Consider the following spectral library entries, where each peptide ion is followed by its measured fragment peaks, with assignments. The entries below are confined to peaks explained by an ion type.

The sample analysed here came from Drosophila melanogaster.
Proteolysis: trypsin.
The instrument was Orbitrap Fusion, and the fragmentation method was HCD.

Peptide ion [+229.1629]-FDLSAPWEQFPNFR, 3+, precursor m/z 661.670
- 1220.583; 0.11 (y9)
- 1175.588; 0.04 (b8)
- 1123.530; 0.23 (y8)
- 1106.502; 0.03 (y8-17)
- 1046.543; 0.06 (b7)
- 1018.553; 0.05 (a7)
- 937.451; 0.47 (y7)
- 919.441; 0.11 (y7-18)
- 860.471; 0.05 (b6)
- 808.409; 0.42 (y6)
- 791.381; 0.14 (y6-17)
- 763.417; 1.00 (b5)
- 745.407; 0.26 (b5-18)
- 735.423; 0.25 (a5)
- 692.380; 0.89 (b4)
- 680.350; 0.38 (y5)
- 674.370; 0.45 (b4-18)
- 664.385; 0.14 (a4)
- 663.323; 0.06 (y5-17)
- 610.795; 0.03 (y9^2)
- 605.349; 0.35 (b3)
- 577.354; 0.05 (a3)
- 553.755; 0.02 (y8-17^2)
- 541.239; 0.05 (int. PWEQ)
- 533.282; 0.76 (y4)
- 516.255; 0.24 (y4-17)
- 506.239; 0.02 (int. FPNF)
- 492.265; 0.56 (b2)
- 444.187; 0.03 (int. WEQ)
- 436.229; 0.06 (y3)
- 419.203; 0.06 (y3-17)
- 413.181; 0.12 (int. PWE)
- 377.238; 0.09 (b1)
- 359.171; 0.08 (int. FPN)
- 349.243; 0.03 (a1)
- 322.186; 0.05 (y2)
- 316.129; 0.04 (int. WE)
- 305.160; 0.06 (y2-17)
- 288.134; 0.02 (int. WE-28)
- 284.139; 0.29 (int. PW)
- 276.134; 0.02 (int. QF)
- 267.145; 0.07 (y4^2)
- 262.118; 0.02 (int. NF)
- 258.108; 0.03 (int. EQ)
- 256.144; 0.26 (int. PW-28)
- 240.098; 0.05 (int. EQ-18)
- 230.170; 0.16 (tag ion)
- 212.103; 0.12 (int. PN)
- 184.108; 0.02 (int. PN-28)
- 175.119; 0.12 (y1)
- 159.091; 0.11 (immonium W)
- 158.092; 0.03 (y1-17)
- 120.081; 0.17 (immonium F)
Estimated confidence: confident

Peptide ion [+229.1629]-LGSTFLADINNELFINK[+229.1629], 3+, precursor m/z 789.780
- 1505.783; 0.02 (b12+i)
- 1504.785; 0.02 (b12)
- 1375.739; 0.02 (b11)
- 1261.696; 0.06 (b10)
- 1220.682; 0.03 (y8)
- 1203.652; 0.02 (y8-17)
- 1148.657; 0.13 (b9+i)
- 1147.654; 0.12 (b9)
- 1119.660; 0.02 (a9)
- 1106.639; 0.04 (y7)
- 1034.570; 1.00 (b8)
- 1016.559; 0.02 (b8-18)
- 992.596; 0.05 (y6)
- 974.586; 0.02 (y6-18)
- 919.544; 0.30 (b7)
- 863.554; 0.23 (y5)
- 848.507; 0.45 (b6)
- 820.512; 0.07 (a6)
- 750.470; 0.64 (y4)
- 735.423; 0.83 (b5)
- 733.442; 0.03 (y4-17)
- 717.412; 0.08 (b5-18)
- 707.428; 0.15 (a5)
- 603.402; 0.64 (y3)
- 588.355; 0.34 (b4)
- 586.374; 0.03 (y3-17)
- 570.344; 0.10 (b4-18)
- 560.359; 0.05 (a4)
- 490.318; 0.90 (y2)
- 487.307; 0.10 (b3)
- 473.291; 0.10 (y2-17)
- 472.307; 0.02 (y2-18)
- 471.219; 0.05 (int. INNE)
- 459.312; 0.02 (a3)
- 457.204; 0.02 (int. DINN)
- 447.223; 0.02 (int. FLAD)
- 400.275; 0.06 (b2)
- 376.275; 0.37 (y1)
- 358.135; 0.14 (int. NNE)
- 357.176; 0.04 (int. NEL)
- 343.254; 0.09 (b1)
- 343.161; 0.03 (int. DIN)
- 342.176; 0.02 (int. INN)
- 315.259; 0.04 (a1)
- 300.155; 0.09 (int. LAD)
- 261.159; 0.06 (int. FL)
- 244.092; 0.08 (int. NE)
- 243.133; 0.02 (int. EL)
- 233.164; 0.10 (int. FL-28)
- 230.170; 0.47 (tag ion)
- 229.118; 0.04 (int. DI)
- 229.093; 0.12 (int. NN)
- 228.134; 0.05 (int. IN)
- 226.082; 0.05 (int. NE-18)
- 216.098; 0.02 (int. NE-28)
- 215.139; 0.02 (int. EL-28)
- 201.123; 0.10 (int. DI-28)
- 187.071; 0.02 (int. AD)
- 185.128; 0.02 (int. LA)
- 120.081; 0.18 (immonium F)
Estimated confidence: confident

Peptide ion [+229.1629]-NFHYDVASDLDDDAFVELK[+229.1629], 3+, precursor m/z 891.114
- 1278.592; 0.05 (b9)
- 1076.534; 0.08 (b7)
- 1005.499; 0.15 (b6)
- 977.500; 0.04 (a6)
- 935.576; 0.07 (y6)
- 906.430; 0.29 (b5)
- 869.384; 0.10 (b13^2+i)
- 868.883; 0.07 (b13^2)
- 864.538; 0.18 (y5)
- 791.403; 0.09 (b4)
- 763.409; 0.03 (a4)
- 753.856; 0.04 (b11^2)
- 717.470; 0.33 (y4)
- 639.800; 0.21 (b9^2)
- 630.795; 0.07 (b9-18^2)
- 628.340; 0.37 (b3)
- 618.401; 0.46 (y3)
- 600.391; 0.08 (y3-18)
- 600.345; 0.11 (a3)
- 573.281; 0.04 (b8-18^2)
- 538.771; 0.14 (b7^2)
- 503.252; 0.26 (b6^2)
- 491.281; 0.27 (b2)
- 489.359; 0.37 (y2)
- 463.286; 0.09 (a2)
- 459.171; 0.03 (int. DLDD)
- 453.718; 1.00 (b5^2)
- 417.124; 0.03 (int. DDDA)
- 396.205; 0.08 (b4^2)
- 378.165; 0.03 (int. YDV)
- 376.275; 0.50 (y1)
- 346.087; 0.05 (int. DDD)
- 344.212; 0.12 (b1)
- 314.673; 0.16 (b3^2)
- 302.098; 0.03 (int. DDA)
- 279.097; 0.04 (int. YD)
- 274.103; 0.03 (int. ASD)
- 231.061; 0.03 (int. DD)
- 230.170; 0.48 (tag ion)
- 229.118; 0.05 (int. DL)
- 203.066; 0.03 (int. SD)
- 201.123; 0.06 (int. DL-28)
- 136.076; 0.16 (immonium Y)
- 120.081; 0.17 (immonium F)
Estimated confidence: confident